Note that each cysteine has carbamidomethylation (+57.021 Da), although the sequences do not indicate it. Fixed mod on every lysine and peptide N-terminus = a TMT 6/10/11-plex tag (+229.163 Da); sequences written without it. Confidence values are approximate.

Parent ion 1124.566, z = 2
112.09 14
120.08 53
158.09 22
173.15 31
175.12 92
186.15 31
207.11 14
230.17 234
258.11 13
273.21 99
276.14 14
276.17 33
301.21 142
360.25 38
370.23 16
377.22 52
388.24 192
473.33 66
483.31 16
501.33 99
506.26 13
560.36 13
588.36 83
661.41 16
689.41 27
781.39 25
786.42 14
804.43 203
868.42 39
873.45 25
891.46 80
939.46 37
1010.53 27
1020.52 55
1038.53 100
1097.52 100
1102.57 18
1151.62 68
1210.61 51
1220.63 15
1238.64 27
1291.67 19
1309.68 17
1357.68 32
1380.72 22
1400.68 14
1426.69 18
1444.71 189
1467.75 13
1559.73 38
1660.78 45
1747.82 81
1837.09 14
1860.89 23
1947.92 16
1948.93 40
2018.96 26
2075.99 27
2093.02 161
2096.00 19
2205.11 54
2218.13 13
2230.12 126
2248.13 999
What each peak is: y_1 +R = 175.12; y_2 +T = 276.17; y_3 +T = 377.22; y_4 +E = 506.26; y_6 +FQ = 781.39; y_7 +S = 868.42; y_8 +A = 939.46; y_10 +SA = 1097.52; y_11 +I = 1210.61; y_12 +F = 1357.68; y_13 +S = 1444.71; y_14 +D = 1559.73; y_15 +T = 1660.78; y_16 +S = 1747.82; y_17 +L = 1860.89; y_18 +S = 1947.92; b_1 +A = 301.21; b_2 +S = 388.24; b_3 +L = 501.33; b_4 +S = 588.36; b_5 +T = 689.41; b_6 +D = 804.43; b_7 +S = 891.46; b_8 +F = 1038.53; b_9 +I = 1151.62; b_10 +S = 1238.64; b_11 +A = 1309.68; b_12 +A = 1380.72; b_13 +S = 1467.75; y_1-17 = 158.09; y_13-18 = 1426.69; b_2-18 = 370.23; b_3-18 = 483.31; b_6-18 = 786.42; b_7-18 = 873.45; b_8-18 = 1020.52; b_10-18 = 1220.63; b_11-18 = 1291.67; a_1 = 273.21; a_2 = 360.25; a_3 = 473.33; a_4 = 560.36; a_5 = 661.41; precursor = 2248.13; internal-QE = 258.11; internal-FQ = 276.14; immonium R-17 = 112.09; immonium F = 120.08; intact tag = 230.17
Possible identities:
1. ASLSTDSFISAASFQETTR 99%
Mods: only the fixed ones | Monoisotopic mass: 2247.1222 Da | Matched intensity: 86% | Bonds covered: 17 of 18 | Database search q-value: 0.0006 | Source protein: DNA-directed RNA polymerase subunit beta' (rpoC, Q0K607) | Protein positions: 1318-1336 | Taxon: Cupriavidus necator | Order not fixed by the main ion series: F14-Q15

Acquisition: The origin of the sample is Cupriavidus necator H16. Experimental condition: strain: H16; material: cells. The proteins had been digested by trypsin. What were the spectra measured on? Q Exactive. Processing: isotope clusters collapsed and converted to charge 1; other peaks left as measured.